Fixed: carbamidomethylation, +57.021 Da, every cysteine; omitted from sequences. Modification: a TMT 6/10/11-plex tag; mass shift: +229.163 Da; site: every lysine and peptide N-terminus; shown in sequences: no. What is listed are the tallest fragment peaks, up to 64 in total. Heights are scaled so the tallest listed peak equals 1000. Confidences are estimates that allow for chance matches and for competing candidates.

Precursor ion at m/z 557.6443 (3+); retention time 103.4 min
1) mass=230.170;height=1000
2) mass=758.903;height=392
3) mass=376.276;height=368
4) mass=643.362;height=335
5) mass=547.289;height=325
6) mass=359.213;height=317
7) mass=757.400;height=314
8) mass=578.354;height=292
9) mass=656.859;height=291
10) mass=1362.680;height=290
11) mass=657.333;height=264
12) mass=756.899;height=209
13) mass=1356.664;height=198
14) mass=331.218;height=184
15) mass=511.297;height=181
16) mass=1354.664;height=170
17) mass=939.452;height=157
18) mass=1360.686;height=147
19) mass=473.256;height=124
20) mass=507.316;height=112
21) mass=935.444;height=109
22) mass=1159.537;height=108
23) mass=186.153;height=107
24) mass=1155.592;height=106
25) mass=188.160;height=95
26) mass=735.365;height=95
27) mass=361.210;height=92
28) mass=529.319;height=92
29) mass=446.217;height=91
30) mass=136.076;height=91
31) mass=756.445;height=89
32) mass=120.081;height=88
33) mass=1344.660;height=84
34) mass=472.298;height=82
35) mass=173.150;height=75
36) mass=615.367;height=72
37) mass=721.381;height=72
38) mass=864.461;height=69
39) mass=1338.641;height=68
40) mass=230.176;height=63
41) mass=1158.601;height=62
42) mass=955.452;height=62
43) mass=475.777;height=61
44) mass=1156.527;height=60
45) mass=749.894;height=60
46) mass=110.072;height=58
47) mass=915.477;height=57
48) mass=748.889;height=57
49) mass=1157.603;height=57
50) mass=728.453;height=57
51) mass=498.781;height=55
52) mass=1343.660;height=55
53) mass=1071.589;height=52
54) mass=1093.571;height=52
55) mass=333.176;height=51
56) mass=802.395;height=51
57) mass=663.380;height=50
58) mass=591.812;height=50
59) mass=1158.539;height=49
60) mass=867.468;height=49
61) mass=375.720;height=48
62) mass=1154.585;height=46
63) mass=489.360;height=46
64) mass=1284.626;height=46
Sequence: EIGNIISDAMK + a sodium ion in place of a proton (+21.982 Da) (site open), strong
Source protein: 60 kDa heat shock protein, mitochondrial (HSPD1, P10809) | Protein positions: 181-191 | Observed mass: 1669.911 Da
Identified fragments:
  376.276 y1+
  507.316 y2+
  578.354 y3+
  802.395 y5+
  915.477 y6+
  656.859 y10++
  359.213 b1+
  472.298 b2+
  529.319 b3+
  643.362 b4+
  756.445 b5+
  1093.571 b8+
  331.218 a1+
  615.367 a4+
  728.453 a5+
  230.170 whole tag

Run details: Species of origin: Homo sapiens. Sample conditions: run type: fraction series; material: cells; fraction: 5. The digestion used trypsin. Acquisition: HCD on Q Exactive HF.